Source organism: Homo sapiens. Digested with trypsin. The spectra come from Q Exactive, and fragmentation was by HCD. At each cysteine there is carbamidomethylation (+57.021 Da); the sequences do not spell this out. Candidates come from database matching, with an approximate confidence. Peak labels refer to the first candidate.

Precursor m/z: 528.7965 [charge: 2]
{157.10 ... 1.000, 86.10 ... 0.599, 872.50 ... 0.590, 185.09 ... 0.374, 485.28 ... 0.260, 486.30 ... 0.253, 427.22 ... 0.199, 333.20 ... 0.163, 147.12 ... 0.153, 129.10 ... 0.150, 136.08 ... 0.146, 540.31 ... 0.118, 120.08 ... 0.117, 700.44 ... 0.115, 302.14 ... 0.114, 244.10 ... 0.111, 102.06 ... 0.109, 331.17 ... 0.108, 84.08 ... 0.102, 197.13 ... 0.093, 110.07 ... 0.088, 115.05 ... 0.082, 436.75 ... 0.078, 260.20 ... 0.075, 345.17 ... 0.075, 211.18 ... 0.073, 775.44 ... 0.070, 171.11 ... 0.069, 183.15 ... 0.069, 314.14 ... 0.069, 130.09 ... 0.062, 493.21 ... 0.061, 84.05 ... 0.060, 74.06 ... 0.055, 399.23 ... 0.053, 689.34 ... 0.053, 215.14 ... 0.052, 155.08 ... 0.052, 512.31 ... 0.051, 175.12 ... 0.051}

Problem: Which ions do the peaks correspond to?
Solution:
y1: 147.12
y2: 333.20
y6: 775.44
y7: 872.50
y7++: 436.75
y8++: 485.28
b2: 185.09
y1-H2O: 129.10
y1-NH3: 130.09
a2: 157.10
int. PTD: 314.14
int. PTDL: 427.22
int. PTDLI: 540.31
T immonium: 74.06
K-NH3 immonium: 84.08
L/I immonium: 86.10

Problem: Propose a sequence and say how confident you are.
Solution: SPPTDLIWK (confidence 99%)

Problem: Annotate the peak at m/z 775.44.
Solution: At m/z 775.44 the ion is y6, which denotes the last 6 residues (TDLIWK), charge 1+.

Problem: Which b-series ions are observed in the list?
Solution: b2.

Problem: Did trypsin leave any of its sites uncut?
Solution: No site was missed.